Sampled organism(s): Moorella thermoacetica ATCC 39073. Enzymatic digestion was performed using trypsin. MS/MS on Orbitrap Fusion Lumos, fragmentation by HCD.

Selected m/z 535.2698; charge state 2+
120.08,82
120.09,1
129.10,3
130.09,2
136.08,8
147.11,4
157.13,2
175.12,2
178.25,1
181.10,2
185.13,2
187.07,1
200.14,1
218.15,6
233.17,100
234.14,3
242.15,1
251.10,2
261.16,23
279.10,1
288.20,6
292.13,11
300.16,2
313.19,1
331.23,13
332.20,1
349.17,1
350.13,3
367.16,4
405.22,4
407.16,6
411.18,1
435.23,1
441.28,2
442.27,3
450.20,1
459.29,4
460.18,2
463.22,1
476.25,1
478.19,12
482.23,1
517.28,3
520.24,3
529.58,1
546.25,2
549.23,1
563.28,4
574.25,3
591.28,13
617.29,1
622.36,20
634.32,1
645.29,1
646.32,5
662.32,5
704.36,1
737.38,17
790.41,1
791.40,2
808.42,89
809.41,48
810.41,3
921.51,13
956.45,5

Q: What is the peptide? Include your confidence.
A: LFYENDLR (99%)

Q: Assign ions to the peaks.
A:
  175.12 y1
  288.20 y2
  646.32 y5
  956.45 y7
  261.16 b2
  233.17 a2
  407.16 int(YEN)
  120.08 imm(F)
  136.08 imm(Y)
Likely co-fragmented peptide: FLADYQLAK/2 at m/z 534.79, with y1 147.11, y2 218.15, y3 331.23, b3 332.20, y4 459.29, y5 622.36, y6 737.38, y7 808.42, y8 921.51